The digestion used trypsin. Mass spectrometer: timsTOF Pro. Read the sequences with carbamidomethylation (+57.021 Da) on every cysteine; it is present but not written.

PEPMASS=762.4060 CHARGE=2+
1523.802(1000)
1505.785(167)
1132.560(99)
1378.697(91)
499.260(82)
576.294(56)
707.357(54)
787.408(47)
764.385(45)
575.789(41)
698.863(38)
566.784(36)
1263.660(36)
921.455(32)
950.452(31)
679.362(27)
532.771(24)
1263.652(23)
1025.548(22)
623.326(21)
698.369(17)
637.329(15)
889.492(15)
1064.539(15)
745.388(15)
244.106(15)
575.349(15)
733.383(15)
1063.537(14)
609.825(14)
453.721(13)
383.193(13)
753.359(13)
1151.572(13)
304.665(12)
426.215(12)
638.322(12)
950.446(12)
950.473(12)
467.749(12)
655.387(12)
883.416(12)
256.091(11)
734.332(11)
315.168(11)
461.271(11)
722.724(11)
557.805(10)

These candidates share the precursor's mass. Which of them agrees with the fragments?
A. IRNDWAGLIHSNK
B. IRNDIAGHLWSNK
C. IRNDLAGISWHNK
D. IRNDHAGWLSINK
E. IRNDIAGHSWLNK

Choose D, IRNDHAGWLSINK.

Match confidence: very strong
Marked peaks: {"461.271": "y4", "499.260": "b4", "566.784": "b10-18^2+", "575.789": "b10^2+", "576.294": "b10^2+ isotope", "623.326": "b11-18^2+", "679.362": "a6", "707.357": "b6", "764.385": "b7", "950.452": "b8", "1025.548": "y9", "1063.537": "b9", "1064.539": "b9 isotope", "1132.560": "b10-18", "1263.660": "b11", "1523.802": "p"}